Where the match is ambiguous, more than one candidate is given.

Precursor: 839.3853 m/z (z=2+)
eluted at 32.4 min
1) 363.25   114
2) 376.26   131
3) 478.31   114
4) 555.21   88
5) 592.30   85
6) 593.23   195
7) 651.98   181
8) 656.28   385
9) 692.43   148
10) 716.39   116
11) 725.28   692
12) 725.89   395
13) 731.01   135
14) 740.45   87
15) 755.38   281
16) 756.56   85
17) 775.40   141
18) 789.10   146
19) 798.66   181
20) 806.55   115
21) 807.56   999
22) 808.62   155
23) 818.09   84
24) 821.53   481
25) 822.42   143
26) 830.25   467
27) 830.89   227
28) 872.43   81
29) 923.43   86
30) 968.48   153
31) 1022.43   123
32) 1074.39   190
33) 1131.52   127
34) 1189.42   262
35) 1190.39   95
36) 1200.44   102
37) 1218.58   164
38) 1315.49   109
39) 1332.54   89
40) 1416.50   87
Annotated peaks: 555.21 y4, 656.28 y5 +T, 755.38 y6 +V, 968.48 y8 +NV, 1131.52 y9 +Y, 1218.58 y10 +S, 1332.54 y11 +N, 740.45 y12^2 +F, 789.10 y13^2 +P, 923.43 b8, 1022.43 b9 +V, 1315.49 y11-17, 692.43 b6-18, 830.25 precursor-18^2, 756.56 y6+i
Plausible peptides:
1. TPFNSYNVVTC(cam)TM(ox)K [0.99]
Modifications: carbamidomethylation on C11 and oxidation on M13
Measured neutral mass: 1676.756 Da

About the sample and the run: Sample details: run type: standard; material: synthetic tryptic peptide pool. Which instrument and fragmentation? Orbitrap Fusion ETD and CID. Fragment m/z values are accurate only to about 0.5. Sample: chemically synthesised peptides.